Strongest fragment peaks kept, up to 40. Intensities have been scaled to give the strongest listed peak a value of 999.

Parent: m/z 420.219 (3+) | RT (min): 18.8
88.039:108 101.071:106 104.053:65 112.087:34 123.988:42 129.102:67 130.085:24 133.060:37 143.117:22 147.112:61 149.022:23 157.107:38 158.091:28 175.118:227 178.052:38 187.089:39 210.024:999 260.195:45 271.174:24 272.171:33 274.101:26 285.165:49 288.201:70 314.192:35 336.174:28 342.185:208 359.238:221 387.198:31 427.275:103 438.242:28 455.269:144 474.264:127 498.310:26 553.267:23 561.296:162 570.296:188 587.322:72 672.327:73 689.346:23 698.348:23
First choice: RQGLDQSDAIR (99%)
Modifications: none | Molecular formula: C50H87N19O19 | Intensity explained: 56% | Cleavages seen: 9 of 10 | Protein match: peptidylprolyl isomerase (NITMOv2_4628, A0A0K2GJH1) | Location: 89-99 | Taxon: Nitrospira moscoviensis | Observed mass: 1257.635 Da | Order not shown by the fragments: R1-Q2
What each peak is:
88.039 108 imm D
101.071 106 imm Q
104.053 65 n/a
112.087 34 imm R-NH3
123.988 42 n/a
129.102 67 n/a
130.085 24 n/a
133.060 37 n/a
143.117 22 n/a
147.112 61 n/a
149.022 23 n/a
157.107 38 y1-H2O
158.091 28 y1-NH3
175.118 227 y1
178.052 38 n/a
187.089 39 n/a
210.024 999 n/a
260.195 45 n/a
271.174 24 y2-NH3
272.171 33 n/a
274.101 26 internal-SDA
285.165 49 b2
288.201 70 y2
314.192 35 a3
336.174 28 y6-H2O 2+
342.185 208 b3
359.238 221 y3
387.198 31 n/a
427.275 103 a4
438.242 28 b4-NH3
455.269 144 b4
474.264 127 y4
498.310 26 n/a
553.267 23 b5-NH3
561.296 162 y5
570.296 188 b5
587.322 72 n/a
672.327 73 y6-NH3
689.346 23 y6
698.348 23 b6

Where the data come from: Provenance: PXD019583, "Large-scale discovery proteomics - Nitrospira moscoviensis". Biological source: Nitrospira moscoviensis. Sample conditions: run type: fraction series; strain: M-1; genome: NZ_CP011801.1; material: cells; medium: NOB mineral salts medium with nitrite; setting: membrane bioreactor, steady state; extract: soluble protein fraction, high pH reversed-phase fractionated; fraction: high pH fraction 2. Digestion was done with trypsin. The instrument was Q Exactive.